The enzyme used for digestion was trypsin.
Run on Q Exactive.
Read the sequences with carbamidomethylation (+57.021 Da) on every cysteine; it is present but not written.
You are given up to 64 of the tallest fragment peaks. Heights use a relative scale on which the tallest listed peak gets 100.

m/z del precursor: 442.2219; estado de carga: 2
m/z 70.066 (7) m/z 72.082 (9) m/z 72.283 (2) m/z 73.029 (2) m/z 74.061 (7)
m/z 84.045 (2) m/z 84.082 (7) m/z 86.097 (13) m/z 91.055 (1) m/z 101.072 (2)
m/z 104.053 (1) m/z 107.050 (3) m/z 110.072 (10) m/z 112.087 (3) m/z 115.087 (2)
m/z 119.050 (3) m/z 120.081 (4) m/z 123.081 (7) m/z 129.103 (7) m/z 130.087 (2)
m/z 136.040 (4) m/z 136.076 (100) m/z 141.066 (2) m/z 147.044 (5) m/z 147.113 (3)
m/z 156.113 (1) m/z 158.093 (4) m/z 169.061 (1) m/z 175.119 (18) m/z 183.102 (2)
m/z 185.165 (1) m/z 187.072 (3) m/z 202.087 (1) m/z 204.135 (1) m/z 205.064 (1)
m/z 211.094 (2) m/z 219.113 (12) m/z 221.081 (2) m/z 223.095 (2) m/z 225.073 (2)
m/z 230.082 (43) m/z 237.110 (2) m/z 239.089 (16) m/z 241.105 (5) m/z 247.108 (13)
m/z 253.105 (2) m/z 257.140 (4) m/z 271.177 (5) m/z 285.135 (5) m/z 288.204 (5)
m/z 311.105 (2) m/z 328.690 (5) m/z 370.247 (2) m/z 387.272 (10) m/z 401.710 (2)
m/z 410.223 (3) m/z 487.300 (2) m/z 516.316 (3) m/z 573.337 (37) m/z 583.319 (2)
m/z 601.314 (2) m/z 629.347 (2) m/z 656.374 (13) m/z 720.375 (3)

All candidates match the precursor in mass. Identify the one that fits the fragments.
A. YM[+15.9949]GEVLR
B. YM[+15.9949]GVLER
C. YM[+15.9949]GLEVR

A: YM[+15.9949]GEVLR.

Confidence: confident
Explained peaks: y1 at 175.119; y2 at 288.204; y3 at 387.272; y4 at 516.316; y5 at 573.337; y6 at 720.375; b2 at 311.105; y1-17 at 158.093; y2-17 at 271.177; y3-17 at 370.247; y6-64 at 656.374; b2-64 at 247.108; parent-64^2+ at 410.223; GE-18 internal at 169.061; GE internal at 187.072; M[+15.9949]G internal at 205.064; immonium V at 72.082; immonium E-18 at 84.045; immonium L/I at 86.097; immonium M at 104.053; immonium R-17 at 112.087; immonium Y at 136.076